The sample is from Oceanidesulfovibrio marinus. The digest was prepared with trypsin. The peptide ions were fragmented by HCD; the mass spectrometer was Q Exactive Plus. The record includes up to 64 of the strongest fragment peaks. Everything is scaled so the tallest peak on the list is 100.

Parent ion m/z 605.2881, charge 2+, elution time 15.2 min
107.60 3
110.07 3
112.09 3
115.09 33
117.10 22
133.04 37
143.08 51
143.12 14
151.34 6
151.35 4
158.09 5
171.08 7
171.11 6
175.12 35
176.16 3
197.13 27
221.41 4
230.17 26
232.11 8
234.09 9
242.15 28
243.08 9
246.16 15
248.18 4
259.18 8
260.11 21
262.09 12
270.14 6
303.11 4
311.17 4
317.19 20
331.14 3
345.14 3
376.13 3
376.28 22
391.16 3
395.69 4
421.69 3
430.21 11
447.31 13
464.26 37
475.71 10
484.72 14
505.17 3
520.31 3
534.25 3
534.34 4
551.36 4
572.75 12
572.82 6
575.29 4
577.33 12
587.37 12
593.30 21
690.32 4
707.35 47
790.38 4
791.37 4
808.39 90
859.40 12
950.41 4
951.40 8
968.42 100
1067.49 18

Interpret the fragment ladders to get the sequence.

Precursor m/z 605.2881 at 2+ works out to 1208.562 Da neutral mass.

We read the y series from the C-terminus, starting from water plus a proton (19.018):
y1 175.12: +156.10 = R
y2 246.16: +71.04 = A
y3 317.19: +71.03 = A
y4 464.26: +147.07 = F
y5 593.30: +129.04 = E
y6 707.35: +114.05 = N
y7 808.39: +101.04 = T
y8 968.42: +160.03 = C(+57.02)
y9 1067.49: +99.07 = V
Subtracting the last y ion from MH+: 142.08 = possibly A + A

The b-ion series, read from the N-terminus, with a start of 1.007 (one proton):
b2 143.08: +142.07 = possibly A + A
b3 242.15: +99.07 = V

From these steps alone: (142.07 Da)VC[Carbamidomethyl]TNEFAAR.

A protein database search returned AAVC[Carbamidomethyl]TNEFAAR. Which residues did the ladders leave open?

Gap 142.07 -> AA (142.074)
Its calculated mass is 1208.561 Da, and the precursor gives 1208.562.

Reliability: 99%
Annotated peaks:
imm R-17: 112.09
a2: 115.09
imm C(cam): 133.04
b2: 143.08
AV-28 internal: 143.12
y1-17: 158.09
AV internal: 171.11
y1: 175.12
VC[Carbamidomethyl]-28 internal: 232.11
C[Carbamidomethyl]T-28 internal: 234.09
b3: 242.15
y2: 246.16
VC[Carbamidomethyl] internal: 260.11
C[Carbamidomethyl]T internal: 262.09
y3: 317.19
AVC[Carbamidomethyl] internal: 331.14
TNE internal: 345.14
C[Carbamidomethyl]TN internal: 376.13
NEF internal: 391.16
y7-18(2+): 395.69
y4: 464.26
y8-18(2+): 475.71
y8(2+): 484.72
C[Carbamidomethyl]TNE internal: 505.17
y9(2+): 534.25
y5-18: 575.29
y5: 593.30
y6-17: 690.32
y6: 707.35
y7-18: 790.38
y7-17: 791.37
y7: 808.39
y8-18: 950.41
y8-17: 951.40
y8: 968.42
y9: 1067.49